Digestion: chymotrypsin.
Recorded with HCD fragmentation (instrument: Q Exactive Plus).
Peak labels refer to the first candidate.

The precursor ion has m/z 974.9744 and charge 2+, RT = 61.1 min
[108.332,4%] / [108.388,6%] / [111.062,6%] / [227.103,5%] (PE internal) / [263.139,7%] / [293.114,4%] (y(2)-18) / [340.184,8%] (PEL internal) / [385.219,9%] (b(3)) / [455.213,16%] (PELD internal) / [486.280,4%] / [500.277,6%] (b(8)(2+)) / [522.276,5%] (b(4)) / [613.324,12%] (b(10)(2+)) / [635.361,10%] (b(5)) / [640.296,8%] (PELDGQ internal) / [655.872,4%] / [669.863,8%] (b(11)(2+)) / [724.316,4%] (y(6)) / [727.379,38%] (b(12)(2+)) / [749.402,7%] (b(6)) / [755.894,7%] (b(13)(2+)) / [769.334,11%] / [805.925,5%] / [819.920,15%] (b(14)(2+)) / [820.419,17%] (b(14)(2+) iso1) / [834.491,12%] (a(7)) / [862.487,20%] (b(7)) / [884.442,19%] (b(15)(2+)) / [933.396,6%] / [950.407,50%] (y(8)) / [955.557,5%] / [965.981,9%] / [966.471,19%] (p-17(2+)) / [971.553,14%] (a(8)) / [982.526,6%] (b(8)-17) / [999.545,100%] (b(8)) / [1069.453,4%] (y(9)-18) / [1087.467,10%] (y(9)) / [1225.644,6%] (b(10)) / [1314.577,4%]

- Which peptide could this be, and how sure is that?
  {"RVEHINLHPELDGQEY": "99%"}